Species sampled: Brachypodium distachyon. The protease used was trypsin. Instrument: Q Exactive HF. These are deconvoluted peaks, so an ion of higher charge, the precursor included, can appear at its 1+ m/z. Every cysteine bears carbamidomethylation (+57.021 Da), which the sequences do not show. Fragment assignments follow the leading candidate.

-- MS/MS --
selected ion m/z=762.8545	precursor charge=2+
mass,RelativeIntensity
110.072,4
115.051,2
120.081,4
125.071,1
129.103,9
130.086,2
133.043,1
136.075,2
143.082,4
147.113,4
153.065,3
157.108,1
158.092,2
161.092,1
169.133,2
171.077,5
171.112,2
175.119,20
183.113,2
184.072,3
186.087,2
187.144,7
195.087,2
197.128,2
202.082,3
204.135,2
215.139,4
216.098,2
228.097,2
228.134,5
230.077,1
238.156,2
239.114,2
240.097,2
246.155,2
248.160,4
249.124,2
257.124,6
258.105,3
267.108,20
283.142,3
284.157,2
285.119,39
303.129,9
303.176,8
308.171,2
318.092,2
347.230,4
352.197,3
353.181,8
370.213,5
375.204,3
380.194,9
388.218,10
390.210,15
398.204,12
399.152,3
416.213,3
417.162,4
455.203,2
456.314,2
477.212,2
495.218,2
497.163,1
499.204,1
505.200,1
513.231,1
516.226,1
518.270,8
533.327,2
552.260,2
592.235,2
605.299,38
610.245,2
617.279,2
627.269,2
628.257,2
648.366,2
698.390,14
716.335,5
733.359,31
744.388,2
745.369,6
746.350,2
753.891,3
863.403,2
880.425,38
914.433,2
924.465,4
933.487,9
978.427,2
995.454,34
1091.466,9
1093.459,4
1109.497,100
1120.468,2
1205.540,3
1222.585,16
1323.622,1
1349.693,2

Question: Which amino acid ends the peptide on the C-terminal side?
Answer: Arginine [R].

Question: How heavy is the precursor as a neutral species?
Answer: Subtract 1.00728 from the m/z and multiply the result by 2: 1523.694 Da.

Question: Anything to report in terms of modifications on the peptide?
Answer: None.

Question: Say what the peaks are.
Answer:
1109.497	y10
285.119	b4-H2O
880.425	y8
605.299	y6
995.454	y9
733.359	y7
175.119	y1
1222.585	y11
390.210	y4
398.204	b5-H2O
388.218	a5
303.129	b4
518.270	y5
303.176	y3
187.144	internal TI-CO
716.335	y7-NH3
228.134	internal IN
120.081	immonium F
215.139	internal TI
202.082	b3
184.072	b3-H2O
416.213	b5
1205.540	y11-NH3
158.092	y1-NH3
978.427	y9-NH3
627.269	b7-H2O
197.128	internal TI-H2O
216.098	internal QS
628.257	b7-NH3
246.155	y2
115.051	b2
863.403	y8-NH3
230.077	internal ND
157.108	y1-H2O
513.231	b6-NH3
1323.622	y12

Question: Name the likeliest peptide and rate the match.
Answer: GGSTINDFQSQSGAR
Conf.: 0.99